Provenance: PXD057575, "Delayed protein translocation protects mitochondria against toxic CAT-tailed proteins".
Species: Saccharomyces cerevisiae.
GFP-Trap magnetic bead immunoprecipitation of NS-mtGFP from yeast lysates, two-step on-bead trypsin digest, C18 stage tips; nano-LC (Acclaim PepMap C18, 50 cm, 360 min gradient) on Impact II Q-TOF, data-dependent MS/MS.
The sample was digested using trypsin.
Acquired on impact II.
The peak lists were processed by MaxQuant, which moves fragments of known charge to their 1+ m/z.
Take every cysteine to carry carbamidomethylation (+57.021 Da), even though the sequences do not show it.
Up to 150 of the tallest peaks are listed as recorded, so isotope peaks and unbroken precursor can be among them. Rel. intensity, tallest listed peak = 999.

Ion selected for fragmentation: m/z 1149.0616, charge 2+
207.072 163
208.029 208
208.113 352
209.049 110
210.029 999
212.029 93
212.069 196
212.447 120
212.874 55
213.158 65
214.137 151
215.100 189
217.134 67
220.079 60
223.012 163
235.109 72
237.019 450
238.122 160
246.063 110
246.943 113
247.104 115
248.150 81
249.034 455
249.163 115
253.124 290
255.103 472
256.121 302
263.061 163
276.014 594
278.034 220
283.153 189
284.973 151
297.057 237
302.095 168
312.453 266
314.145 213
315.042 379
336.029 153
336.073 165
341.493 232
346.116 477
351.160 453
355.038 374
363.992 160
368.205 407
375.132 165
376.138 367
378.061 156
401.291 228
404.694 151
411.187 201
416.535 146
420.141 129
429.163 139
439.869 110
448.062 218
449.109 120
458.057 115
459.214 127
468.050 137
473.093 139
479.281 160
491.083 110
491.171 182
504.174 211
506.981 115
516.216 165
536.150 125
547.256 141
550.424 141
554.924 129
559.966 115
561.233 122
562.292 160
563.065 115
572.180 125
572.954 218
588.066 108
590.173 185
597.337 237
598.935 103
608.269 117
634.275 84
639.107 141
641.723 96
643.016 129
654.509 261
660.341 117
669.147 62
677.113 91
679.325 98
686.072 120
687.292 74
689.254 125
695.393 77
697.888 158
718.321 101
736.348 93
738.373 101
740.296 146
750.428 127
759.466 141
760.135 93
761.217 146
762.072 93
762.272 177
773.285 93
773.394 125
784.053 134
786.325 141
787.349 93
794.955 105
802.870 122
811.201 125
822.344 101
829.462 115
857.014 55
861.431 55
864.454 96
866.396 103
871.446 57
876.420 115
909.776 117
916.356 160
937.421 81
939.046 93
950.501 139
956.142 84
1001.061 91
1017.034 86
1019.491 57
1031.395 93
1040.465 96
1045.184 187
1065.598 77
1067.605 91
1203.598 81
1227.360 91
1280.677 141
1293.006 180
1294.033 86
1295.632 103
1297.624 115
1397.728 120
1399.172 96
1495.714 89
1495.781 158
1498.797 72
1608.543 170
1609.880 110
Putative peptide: ANCVDEITPSFIAEAYDLLR, probability 90%
Elemental formula: C101H157N25O34S | Calculated mass: 2296.1045 Da | Matched intensity: 6% | Backbone bonds with an ion: 6 of 19 | Species: Saccharomyces cerevisiae | Measured neutral mass: 2296.109 Da
Interpreted peaks:
y3	401.291
y6	750.428
y8	950.501
y13	1495.781
b3	346.116
b6	689.254
y11-NH3	1280.677